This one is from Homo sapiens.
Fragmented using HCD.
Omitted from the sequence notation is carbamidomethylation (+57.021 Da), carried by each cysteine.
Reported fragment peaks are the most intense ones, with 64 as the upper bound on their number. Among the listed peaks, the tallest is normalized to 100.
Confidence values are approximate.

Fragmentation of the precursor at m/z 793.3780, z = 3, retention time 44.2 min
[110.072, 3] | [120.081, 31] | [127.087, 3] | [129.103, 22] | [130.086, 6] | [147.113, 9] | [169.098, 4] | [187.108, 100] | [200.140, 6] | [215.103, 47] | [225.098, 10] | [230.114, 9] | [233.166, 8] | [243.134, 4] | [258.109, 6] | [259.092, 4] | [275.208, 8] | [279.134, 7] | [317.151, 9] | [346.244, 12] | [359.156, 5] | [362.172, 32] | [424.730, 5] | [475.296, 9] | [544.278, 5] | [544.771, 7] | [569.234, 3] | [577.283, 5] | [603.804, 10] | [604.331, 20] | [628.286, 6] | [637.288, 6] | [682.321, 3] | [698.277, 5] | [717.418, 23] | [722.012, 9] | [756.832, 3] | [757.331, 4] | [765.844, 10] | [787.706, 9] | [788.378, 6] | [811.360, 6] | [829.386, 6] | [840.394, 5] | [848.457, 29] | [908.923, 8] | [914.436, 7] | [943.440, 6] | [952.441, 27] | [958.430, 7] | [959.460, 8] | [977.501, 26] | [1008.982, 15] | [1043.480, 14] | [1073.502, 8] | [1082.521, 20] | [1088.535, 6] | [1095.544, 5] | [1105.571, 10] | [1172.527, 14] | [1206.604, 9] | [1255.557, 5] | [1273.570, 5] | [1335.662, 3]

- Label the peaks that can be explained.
  110.07 = imm. H, 120.08 = imm. F, 129.10 = y(1)-H2O+, 130.09 = y(1)-NH3+, 147.11 = y(1)+, 187.11 = a(2)+, 200.14 = int AK, 215.10 = b(2)+, 225.10 = int SH, 230.11 = int TQ, 243.13 = int LE, 258.11 = int QE, 259.09 = int EE, 275.21 = y(2)+, 346.24 = y(3)+, 359.16 = int ETQ, 362.17 = b(3)+, 424.73 = y(7)++, 544.28 = b(5)-H2O+, 544.77 = y(9)-NH3++, 603.80 = y(10)++, 604.33 = y(5)+, 628.29 = b(11)-H2O++, 637.29 = b(11)++, 717.42 = y(6)+, 722.01 = y(18)+++, 756.83 = b(13)-H2O++, 757.33 = b(13)-NH3++, 765.84 = b(13)++, 787.71 = parent-NH3+++, 840.39 = y(14)++, 848.46 = y(7)+, 908.92 = y(15)++, 914.44 = b(8)+, 943.44 = y(16)-H2O++, 977.50 = y(8)+, 1008.98 = y(17)++, 1043.48 = b(9)+, 1073.50 = y(18)-H2O++, 1082.52 = y(18)++, 1088.54 = y(9)-NH3+, 1105.57 = y(9)+, 1172.53 = b(10)+, 1206.60 = y(10)+, 1255.56 = b(11)-H2O+, 1273.57 = b(11)+, 1335.66 = y(11)+

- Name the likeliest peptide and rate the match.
  DVFISHSQEETQEMLEEAKK
Estimated probability: 99%